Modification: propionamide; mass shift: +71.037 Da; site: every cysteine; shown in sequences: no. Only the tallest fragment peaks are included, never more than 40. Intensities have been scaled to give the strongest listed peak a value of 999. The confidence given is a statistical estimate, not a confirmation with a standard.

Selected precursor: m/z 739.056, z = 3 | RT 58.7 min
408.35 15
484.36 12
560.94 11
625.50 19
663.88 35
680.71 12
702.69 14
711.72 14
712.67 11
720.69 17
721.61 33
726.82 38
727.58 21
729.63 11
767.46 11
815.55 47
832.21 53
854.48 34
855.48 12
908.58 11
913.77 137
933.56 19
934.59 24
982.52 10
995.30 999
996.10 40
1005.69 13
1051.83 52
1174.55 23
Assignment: IIYYEEYIVVDPGDTGLKK
Estimated probability: 0.90
Calculated monoisotopic mass: 2214.1460 Da
Bonds covered: 5 of 18
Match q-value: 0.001
Residues whose order the peaks leave open: E5-D11, P12-K19
Fragment assignments: 815.55 y8, 832.21 y15²⁺, 913.77 y16²⁺, 995.30 y17²⁺, 663.88 y17³⁺, 1051.83 y18²⁺

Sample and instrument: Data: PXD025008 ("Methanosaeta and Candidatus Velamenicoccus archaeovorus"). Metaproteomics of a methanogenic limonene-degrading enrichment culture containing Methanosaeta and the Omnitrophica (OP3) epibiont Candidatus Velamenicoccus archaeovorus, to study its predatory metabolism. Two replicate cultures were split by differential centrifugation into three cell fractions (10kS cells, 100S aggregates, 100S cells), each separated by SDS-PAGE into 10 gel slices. Sample details: run type: fraction series; organism: Methanosaeta and Candidatus Velamenicoccus archaeovorus (enrichment culture); material: cells; medium: methanogenic medium with limonene as carbon source; extract: 10 000 S pellet (10kS cells); fraction: gel slice 02. enzyme=trypsin. Acquisition: CID on LTQ Orbitrap Velos. Fragments were measured at unit resolution, so match them within 0.5 m/z.